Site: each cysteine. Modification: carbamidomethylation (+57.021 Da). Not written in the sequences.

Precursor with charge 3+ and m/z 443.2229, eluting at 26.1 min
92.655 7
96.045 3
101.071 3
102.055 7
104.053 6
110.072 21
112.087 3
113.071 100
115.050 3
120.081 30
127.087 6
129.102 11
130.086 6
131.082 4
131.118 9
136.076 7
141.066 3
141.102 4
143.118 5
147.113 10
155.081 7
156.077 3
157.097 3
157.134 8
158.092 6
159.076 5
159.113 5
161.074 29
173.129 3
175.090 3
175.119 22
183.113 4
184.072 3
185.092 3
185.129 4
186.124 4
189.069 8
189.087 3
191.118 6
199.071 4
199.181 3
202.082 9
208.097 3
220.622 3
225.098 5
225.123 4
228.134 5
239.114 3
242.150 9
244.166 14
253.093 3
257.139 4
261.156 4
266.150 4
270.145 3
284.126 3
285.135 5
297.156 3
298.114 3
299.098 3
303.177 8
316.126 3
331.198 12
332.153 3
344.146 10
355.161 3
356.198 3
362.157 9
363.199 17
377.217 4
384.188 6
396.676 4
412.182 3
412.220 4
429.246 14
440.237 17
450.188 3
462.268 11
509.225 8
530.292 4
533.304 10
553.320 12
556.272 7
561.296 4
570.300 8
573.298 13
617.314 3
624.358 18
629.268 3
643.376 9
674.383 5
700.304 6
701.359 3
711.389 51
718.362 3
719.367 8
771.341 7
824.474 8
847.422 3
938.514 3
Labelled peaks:
175.119: y1 +R
303.177: y2 +Q
440.237: y3 +H
220.622: y3++
553.320: y4 +I
624.358: y5 +A
711.389: y6 +S
356.198: y6++
824.474: y7 +L
938.514: y8 +N
570.300: y11++ +GGS
189.069: b2 +GM
158.092: y1-NH3
561.296: y11-H2O++
161.074: a2
184.072: GGS-H2O internal
202.082: GGS internal
316.126: GGSN internal
101.071: imm(Q)
104.053: imm(M)
110.072: imm(H)
112.087: imm(R-NH3)
Match: GMGGSNLSAIHQR
Confidence: firm, 99%
Other contenders: none
Monoisotopic mass: 1326.6463 Da | Mass error: +0.5 ppm | Backbone bonds with an ion: 9 of 12 | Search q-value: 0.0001 | Source protein: Desmoplakin b (LOC115591463, A0A671W225) | Position in protein: 99-111 | Taxon: Sparus aurata | Observed mass: 1326.647 Da | Stretches of unproven order: G1-M2, G3-S5

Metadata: The specimen is from Sparus aurata. Gilthead seabream were exposed to mild and more intense levels of different stressors (overcrowding, repeated net-handling, hypoxia) in triplicate tanks, with four fish per tank sampled. Skin mucus proteomes were profiled by shotgun proteomics to find minimally invasive stress biomarkers and stress-related pathway changes. Conditions of this sample: material: skin mucus; treatment: hypoxia. Protein digestion was performed with trypsin. Data acquired on Q Exactive.